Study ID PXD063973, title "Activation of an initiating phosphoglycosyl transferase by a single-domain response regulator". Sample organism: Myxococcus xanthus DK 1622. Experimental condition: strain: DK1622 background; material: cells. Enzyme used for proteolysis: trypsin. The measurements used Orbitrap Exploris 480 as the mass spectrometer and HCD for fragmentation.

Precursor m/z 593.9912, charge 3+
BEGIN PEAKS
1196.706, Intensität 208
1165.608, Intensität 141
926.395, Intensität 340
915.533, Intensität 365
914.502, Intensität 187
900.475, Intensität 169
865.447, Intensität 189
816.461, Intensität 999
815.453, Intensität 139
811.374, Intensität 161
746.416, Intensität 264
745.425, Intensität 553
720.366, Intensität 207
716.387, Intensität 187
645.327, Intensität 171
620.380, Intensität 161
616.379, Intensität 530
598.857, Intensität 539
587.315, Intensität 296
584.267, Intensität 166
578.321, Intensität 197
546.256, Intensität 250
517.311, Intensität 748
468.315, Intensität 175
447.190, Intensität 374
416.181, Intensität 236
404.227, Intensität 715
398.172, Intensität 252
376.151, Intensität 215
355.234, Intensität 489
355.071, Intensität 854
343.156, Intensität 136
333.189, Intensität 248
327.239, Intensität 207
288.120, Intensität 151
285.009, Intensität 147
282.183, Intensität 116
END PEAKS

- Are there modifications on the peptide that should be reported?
  Modifications to report: none.

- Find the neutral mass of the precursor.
  The expression (m/z − 1.00728) × 3 evaluates to 1778.952 Da.

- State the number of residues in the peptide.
  It has 19 residues.

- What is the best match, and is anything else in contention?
  GASEAPAPALVAEVLAASR
Reliability: 0.99

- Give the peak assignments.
  282.183 (internal PAL), 288.120 (internal ASE), 333.189 (y3), 355.234 (internal ALVA), 398.172 (b5-H2O), 404.227 (y4), 416.181 (b5), 517.311 (y5), 584.267 (b7), 598.857 (y12 2+), 616.379 (y6), 745.425 (y7), 816.461 (y8), 865.447 (b10), 915.533 (y9), 1196.706 (y12)

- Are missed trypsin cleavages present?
  There are none.

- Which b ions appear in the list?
  b5, b7 and b10.